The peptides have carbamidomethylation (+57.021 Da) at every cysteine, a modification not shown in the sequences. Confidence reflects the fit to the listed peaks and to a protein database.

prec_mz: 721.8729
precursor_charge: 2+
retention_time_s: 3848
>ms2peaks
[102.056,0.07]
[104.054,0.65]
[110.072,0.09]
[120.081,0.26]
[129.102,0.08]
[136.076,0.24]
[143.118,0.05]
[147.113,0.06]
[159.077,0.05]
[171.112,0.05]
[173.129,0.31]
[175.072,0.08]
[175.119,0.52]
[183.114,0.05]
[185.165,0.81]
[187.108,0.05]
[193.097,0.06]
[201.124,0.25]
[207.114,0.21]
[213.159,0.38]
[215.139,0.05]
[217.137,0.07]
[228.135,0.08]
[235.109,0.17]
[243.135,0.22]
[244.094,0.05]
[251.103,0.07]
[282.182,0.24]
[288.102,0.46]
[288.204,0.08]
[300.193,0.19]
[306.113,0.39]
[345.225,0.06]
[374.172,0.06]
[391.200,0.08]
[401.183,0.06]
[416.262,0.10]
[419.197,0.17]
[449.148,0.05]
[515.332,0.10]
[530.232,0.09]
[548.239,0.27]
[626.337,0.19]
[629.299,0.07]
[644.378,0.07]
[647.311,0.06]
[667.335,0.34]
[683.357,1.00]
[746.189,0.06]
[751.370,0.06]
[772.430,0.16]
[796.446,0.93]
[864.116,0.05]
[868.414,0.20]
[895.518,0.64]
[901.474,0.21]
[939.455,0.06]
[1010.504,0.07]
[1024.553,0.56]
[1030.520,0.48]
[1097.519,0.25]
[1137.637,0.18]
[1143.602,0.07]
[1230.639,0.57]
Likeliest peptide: SSMLEVLGSNHIR
Confidence: 99%
Elemental formula: C60H103N19O20S
Monoisotopic mass: 1441.7347 Da
Explained intensity: 51%
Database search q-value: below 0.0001
Protein's organism: Paracoccus denitrificans
Observed mass: 1441.731 Da
Residues the ladder does not order: S9-H11
Fragment matches: 175.119 [y1], 288.204 [y2], 626.337 [y5], 683.357 [y6], 796.446 [y7], 895.518 [y8], 1024.553 [y9], 1137.637 [y10], 175.072 [b2], 306.113 [b3], 419.197 [b4], 548.239 [b5], 647.311 [b6], 288.102 [b3-H2O], 401.183 [b4-H2O], 530.232 [b5-H2O], 629.299 [b6-H2O], 391.200 [a4], 143.118 [LG-CO internal], 171.112 [LG internal], 215.139 [LE-CO internal], 243.135 [LE internal], 102.056 [imm E], 104.054 [imm M], 110.072 [imm H]
Probable co-eluting peptide: IVSIEEQEVAGLR/2 at m/z 721.90, with 213.159 [b2], 300.193 [b3], 345.225 [y3], 416.262 [y4], 515.332 [y5], 644.378 [y6], 772.430 [y7], 901.474 [y8], 1030.520 [y9], 1143.602 [y10], 1230.639 [y11]

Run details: In terms of species, the sample is from Paracoccus denitrificans PD1222. Experimental condition: strain: PD1222; material: cells; time: mid-exponential phase; extract: SDS lysate, tryptic peptides (SP3). Enzyme: trypsin. Data were collected on Q Exactive.